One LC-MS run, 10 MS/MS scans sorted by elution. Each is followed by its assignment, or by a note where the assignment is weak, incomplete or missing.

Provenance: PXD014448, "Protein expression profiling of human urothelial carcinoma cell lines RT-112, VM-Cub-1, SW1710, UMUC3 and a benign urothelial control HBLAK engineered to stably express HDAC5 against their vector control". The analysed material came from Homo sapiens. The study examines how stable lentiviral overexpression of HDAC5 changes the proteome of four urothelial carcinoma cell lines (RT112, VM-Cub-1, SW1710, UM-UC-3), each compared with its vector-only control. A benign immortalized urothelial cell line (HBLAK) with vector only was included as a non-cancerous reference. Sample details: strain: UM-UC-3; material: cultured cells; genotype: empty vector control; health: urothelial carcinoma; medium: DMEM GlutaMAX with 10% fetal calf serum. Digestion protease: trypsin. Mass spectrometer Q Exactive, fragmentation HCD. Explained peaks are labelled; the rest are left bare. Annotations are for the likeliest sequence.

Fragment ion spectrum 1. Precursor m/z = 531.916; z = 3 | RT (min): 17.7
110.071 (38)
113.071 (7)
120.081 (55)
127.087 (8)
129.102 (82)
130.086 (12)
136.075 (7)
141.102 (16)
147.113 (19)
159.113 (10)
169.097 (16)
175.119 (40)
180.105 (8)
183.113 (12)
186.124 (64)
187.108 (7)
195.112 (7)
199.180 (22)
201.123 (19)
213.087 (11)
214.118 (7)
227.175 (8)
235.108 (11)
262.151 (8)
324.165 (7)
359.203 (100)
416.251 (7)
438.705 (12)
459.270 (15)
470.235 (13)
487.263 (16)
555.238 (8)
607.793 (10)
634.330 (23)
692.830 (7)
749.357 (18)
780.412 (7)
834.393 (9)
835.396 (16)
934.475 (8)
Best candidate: no peptide assigned

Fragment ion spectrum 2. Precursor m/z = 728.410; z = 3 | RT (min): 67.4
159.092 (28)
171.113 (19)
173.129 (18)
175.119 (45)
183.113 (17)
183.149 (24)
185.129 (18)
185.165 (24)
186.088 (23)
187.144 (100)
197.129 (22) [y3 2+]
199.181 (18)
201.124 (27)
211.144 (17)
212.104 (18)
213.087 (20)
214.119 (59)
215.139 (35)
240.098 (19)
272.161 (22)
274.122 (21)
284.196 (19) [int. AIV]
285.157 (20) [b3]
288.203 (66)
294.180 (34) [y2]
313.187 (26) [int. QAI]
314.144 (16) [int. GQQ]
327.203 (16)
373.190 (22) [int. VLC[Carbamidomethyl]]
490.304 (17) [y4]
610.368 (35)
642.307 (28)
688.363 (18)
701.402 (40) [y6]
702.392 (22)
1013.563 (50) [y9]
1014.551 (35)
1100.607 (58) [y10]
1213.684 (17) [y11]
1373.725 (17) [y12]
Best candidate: VGQQAIVLC[Carbamidomethyl]ISPSKPNPVFK with an M+1 precursor
ID confidence: 90%
PTMs: carbamidomethylation on C9; Elemental formula: C99H164N26O27S; Backbone bonds with an ion: 9 of 19

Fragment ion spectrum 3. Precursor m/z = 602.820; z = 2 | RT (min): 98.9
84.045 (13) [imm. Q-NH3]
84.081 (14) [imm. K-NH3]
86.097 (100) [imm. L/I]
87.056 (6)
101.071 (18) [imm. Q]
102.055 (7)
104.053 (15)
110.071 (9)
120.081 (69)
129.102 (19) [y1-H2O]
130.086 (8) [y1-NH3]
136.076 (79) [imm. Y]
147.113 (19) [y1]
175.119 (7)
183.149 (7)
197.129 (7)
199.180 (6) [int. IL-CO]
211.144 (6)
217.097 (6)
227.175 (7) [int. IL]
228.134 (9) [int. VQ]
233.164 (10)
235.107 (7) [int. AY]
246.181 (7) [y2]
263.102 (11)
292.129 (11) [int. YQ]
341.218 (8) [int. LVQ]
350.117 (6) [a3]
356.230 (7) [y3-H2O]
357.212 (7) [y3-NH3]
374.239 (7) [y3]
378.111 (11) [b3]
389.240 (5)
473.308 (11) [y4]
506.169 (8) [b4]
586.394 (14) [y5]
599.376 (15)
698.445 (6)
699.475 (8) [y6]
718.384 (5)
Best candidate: C[Pyro-carbamidomethyl]AYQILVQVK
ID confidence: 70%

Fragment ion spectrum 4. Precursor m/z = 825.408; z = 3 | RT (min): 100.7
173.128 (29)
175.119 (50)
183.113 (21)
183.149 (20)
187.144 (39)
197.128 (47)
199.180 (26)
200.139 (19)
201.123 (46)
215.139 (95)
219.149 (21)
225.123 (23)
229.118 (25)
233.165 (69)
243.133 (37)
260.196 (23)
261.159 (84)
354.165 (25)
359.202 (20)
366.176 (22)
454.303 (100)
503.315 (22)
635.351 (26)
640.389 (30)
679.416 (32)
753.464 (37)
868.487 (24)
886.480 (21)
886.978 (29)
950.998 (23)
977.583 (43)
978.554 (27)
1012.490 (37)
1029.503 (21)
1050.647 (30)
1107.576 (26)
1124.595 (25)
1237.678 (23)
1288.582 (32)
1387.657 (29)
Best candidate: no reliable match

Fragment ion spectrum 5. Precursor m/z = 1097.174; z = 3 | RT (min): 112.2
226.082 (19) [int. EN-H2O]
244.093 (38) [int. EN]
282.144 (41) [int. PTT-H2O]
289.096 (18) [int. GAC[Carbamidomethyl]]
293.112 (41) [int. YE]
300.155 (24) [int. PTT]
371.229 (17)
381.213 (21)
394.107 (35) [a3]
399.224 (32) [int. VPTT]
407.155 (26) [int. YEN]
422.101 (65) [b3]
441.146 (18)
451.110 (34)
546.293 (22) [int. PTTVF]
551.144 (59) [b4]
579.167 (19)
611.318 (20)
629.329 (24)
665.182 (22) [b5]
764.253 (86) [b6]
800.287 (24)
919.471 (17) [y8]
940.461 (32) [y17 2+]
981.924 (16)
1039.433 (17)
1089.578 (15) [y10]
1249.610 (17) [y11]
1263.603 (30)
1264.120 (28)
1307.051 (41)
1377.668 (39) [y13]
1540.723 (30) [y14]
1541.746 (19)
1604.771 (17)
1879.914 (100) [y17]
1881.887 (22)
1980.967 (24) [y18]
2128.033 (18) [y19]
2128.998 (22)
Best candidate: C[Pyro-carbamidomethyl]DYENVPTTVFTPLEYGAC[Carbamidomethyl]GLSEEKAVEK
ID confidence: 40%

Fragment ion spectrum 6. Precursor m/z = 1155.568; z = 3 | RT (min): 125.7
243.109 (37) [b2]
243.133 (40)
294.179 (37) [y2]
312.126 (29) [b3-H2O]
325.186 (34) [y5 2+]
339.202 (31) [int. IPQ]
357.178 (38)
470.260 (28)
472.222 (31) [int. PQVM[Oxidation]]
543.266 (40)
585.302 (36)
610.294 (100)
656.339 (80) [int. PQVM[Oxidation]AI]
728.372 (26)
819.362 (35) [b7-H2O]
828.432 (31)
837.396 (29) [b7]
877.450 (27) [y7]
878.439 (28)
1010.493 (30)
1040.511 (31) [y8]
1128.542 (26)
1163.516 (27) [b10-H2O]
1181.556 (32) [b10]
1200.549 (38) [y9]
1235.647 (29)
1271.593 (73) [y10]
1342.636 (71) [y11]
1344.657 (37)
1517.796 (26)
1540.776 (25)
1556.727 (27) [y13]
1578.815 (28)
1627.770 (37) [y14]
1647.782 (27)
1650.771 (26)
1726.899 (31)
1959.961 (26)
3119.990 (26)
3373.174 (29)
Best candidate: NQSVFNFC[Carbamidomethyl]AIPQVM[Oxidation]AIATLAAC[Carbamidomethyl]YNNQQVFK with an M+1 precursor
ID confidence: 85%
PTMs: carbamidomethylation on C8, oxidation on M14 and carbamidomethylation on C22; Elemental formula: C153H235N41O45S3; Backbone bonds with an ion: 12 of 29

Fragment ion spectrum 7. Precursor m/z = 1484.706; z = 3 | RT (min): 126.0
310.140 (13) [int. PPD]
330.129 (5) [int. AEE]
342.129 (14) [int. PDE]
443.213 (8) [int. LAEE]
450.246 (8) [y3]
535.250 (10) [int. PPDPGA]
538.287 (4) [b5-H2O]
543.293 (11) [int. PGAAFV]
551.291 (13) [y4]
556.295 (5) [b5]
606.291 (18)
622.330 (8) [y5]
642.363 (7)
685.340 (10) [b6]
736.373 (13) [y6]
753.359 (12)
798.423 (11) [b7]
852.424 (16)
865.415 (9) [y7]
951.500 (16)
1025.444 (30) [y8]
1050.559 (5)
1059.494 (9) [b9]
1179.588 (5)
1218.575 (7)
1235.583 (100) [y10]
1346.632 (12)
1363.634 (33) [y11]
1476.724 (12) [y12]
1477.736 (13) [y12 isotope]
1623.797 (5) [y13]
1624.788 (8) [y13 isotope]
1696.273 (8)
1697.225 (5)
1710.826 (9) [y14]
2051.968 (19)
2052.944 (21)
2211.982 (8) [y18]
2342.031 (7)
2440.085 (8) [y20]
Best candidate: EILAEELC[Carbamidomethyl]TPPDPGAAFVVVEC[Carbamidomethyl]PDESFIQPIC[Carbamidomethyl]ENATFQR with an M+3 precursor
ID confidence: 90%
PTMs: carbamidomethylation on C8, carbamidomethylation on C22 and carbamidomethylation on C32; Elemental formula: C195H298N48O65S3; Backbone bonds with an ion: 17 of 38

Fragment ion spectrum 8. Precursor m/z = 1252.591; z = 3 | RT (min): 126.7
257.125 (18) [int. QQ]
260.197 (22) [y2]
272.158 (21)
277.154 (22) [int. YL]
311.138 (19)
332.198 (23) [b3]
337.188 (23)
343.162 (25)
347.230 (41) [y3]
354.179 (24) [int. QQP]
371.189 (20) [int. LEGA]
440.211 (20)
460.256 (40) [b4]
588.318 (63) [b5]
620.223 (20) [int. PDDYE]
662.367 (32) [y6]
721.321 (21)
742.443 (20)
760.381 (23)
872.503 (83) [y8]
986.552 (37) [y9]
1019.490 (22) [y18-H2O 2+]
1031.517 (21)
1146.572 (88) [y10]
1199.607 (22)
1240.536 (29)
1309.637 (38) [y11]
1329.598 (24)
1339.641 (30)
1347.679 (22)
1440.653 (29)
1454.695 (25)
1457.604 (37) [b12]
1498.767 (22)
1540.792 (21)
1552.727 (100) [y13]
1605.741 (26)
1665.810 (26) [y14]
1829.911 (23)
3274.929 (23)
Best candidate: AFLQQPDDYESYLEGAVYIDQYC[Carbamidomethyl]NPLSDISLK with an M+1 precursor
ID confidence: 90%
PTMs: carbamidomethylation on C23; Elemental formula: C169H248N38O57S; Backbone bonds with an ion: 13 of 31

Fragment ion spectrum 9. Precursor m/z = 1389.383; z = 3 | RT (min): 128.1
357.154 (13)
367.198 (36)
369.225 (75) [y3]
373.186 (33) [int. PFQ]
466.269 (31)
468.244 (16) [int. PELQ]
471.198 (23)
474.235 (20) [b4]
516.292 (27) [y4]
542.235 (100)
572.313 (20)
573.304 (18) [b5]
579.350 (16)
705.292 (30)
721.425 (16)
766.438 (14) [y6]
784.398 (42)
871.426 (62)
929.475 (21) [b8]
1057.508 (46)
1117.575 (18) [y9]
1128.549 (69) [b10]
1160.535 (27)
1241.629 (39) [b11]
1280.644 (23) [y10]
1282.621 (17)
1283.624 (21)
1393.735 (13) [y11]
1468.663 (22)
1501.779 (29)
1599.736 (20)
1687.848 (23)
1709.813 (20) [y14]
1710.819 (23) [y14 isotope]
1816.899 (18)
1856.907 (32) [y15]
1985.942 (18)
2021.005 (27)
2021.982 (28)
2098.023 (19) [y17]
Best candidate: TPFQVEQVAQLLTGSPELQLQFSNDIYSTYHLFPPR with an M+2 precursor
ID confidence: 50%
Other possibilities: TPFQVEQVAQLLTGSPELQLQ[Deamidated]FSNDIYSTYHLFPPR with an M+1 precursor - 20%; TPFQVEQVAQLLTGSPELQLQFSN[Deamidated]DIYSTYHLFPPR with an M+1 precursor - 15%; TPFQVEQVAQLLTGSPELQ[Deamidated]LQFSNDIYSTYHLFPPR with an M+1 precursor - 5%

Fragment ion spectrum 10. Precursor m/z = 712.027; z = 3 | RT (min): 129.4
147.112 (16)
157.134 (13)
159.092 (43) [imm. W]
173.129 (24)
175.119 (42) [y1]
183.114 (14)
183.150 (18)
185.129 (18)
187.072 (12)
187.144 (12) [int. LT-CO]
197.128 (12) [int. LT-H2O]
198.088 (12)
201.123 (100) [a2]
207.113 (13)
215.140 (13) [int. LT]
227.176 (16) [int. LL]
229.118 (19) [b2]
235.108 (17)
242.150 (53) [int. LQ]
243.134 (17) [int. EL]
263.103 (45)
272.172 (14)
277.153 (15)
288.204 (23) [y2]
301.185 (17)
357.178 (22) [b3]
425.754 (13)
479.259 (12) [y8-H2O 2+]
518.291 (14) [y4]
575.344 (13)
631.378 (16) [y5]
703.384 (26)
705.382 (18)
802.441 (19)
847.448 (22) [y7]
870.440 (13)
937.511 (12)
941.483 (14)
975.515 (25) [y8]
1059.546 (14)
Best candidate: DLQWEMELLQSELTELR with an M+1 precursor
ID confidence: 99%
PTMs: none; Elemental formula: C93H149N23O32S; Backbone bonds with an ion: 8 of 16